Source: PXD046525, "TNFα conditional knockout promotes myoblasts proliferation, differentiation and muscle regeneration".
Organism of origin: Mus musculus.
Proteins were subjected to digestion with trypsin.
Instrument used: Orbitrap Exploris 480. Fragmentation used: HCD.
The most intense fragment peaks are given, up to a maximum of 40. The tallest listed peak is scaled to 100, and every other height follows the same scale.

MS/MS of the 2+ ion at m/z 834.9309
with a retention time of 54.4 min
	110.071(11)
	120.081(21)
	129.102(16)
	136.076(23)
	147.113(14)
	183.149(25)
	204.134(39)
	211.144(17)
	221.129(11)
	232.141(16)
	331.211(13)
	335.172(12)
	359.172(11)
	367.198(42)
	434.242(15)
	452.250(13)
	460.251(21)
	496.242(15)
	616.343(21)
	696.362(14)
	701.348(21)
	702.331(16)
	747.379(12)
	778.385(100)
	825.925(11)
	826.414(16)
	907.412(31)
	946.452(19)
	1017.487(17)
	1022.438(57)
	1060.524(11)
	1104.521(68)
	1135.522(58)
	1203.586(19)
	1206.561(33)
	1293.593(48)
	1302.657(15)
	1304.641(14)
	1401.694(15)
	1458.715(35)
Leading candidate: LPGPTVSASYSLEYGK
Probability correct: 99%
Not ruled out: none
PTMs: none | Calculated mass: 1667.8407 Da | Precursor error: +3.9 ppm | Explained intensity: 59% | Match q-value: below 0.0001 | Source protein: Adenine phosphoribosyltransferase (Aprt, P08030) | Protein's organism: Mus musculus | Neutral mass: 1667.847 Da | Stretches of unproven order: S9-Y10
Annotated peaks: 129.102: y1-H2O; 136.076: imm. Y; 147.113: y1; 183.149: a2; 204.134: y2; 211.144: b2; 367.198: y3; 452.250: internal PGPTV; 496.242: y4; 696.362: y6; 701.348: y13++; 778.385: y15++; 825.925: prec-H2O++; 826.414: prec-NH3++; 946.452: y8; 1017.487: y9; 1060.524: b11; 1104.521: y10; 1203.586: y11; 1302.657: b13; 1304.641: y12; 1401.694: y13; 1458.715: y14
Apparently also in the isolation window: FTQSALDC[+57.0215]MGVEVGR (2+), giving 232.141: y2; 331.211: y3; 460.251: y4; 616.343: y6; 747.379: y7; 907.412: y8; 1022.438: y9; 1135.522: y10; 1206.561: y11; 1293.593: y12